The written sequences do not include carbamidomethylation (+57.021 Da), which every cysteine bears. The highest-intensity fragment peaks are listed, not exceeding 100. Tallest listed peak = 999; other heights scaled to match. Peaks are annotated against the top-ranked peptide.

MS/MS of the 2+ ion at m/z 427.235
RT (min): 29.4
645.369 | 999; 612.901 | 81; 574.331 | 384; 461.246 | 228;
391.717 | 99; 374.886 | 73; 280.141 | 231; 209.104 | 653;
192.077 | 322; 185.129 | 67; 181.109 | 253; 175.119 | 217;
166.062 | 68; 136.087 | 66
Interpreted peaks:
175.119  y(1) +R
461.246  y(4) +QSA
574.331  y(5) +L
645.369  y(6) +A
391.717  y(7)^2 +H
209.104  b(2) +AH
280.141  b(3) +A
181.109  a(2)
185.129  internal AL
Putative peptide: AHALQSAR 99%
Modifications: none | Calculated monoisotopic mass: 852.4566 Da | Backbone bonds with an ion: 5 of 7 | Observed mass: 852.455 Da | Stretches of unproven order: Q5-A7

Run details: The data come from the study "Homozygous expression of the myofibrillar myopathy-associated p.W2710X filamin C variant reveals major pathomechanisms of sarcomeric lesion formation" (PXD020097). The sample comes from Mus musculus. enzyme=trypsin. Source instrument: Q Exactive.